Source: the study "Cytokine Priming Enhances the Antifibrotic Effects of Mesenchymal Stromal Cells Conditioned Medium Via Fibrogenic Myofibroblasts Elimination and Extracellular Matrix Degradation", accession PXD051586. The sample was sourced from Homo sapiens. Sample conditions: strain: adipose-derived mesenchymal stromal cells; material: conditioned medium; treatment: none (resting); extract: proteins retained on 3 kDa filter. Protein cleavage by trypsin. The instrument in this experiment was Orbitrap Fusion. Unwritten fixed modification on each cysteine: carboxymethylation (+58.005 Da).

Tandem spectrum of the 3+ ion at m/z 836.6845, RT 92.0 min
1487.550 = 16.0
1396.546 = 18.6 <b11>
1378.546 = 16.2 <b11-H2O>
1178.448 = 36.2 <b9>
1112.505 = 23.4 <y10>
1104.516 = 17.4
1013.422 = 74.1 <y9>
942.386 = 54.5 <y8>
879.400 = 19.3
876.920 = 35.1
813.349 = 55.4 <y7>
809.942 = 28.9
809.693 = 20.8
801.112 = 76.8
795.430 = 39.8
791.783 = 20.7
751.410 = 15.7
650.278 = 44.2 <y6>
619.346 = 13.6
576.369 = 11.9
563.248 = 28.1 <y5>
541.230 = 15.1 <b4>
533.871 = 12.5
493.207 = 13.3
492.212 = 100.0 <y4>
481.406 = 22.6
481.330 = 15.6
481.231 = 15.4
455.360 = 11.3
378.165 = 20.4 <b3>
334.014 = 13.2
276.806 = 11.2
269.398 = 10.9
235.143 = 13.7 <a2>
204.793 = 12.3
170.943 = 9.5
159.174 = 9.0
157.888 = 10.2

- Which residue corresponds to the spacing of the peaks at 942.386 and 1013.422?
  The residue mass of alanine (A) is 71.037, which matches the gap of 71.036.

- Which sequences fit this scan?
  VYDYYETDEFAVAEYSAPCSK
Posterior probability: 99%
Competing matches: none in contention

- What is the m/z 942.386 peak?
  The ion y8 gives the peak at m/z 942.386; it corresponds to the last 8 residues (EYSAPCSK), charge 1+.

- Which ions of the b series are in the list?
  b3, b4, b9 and b11.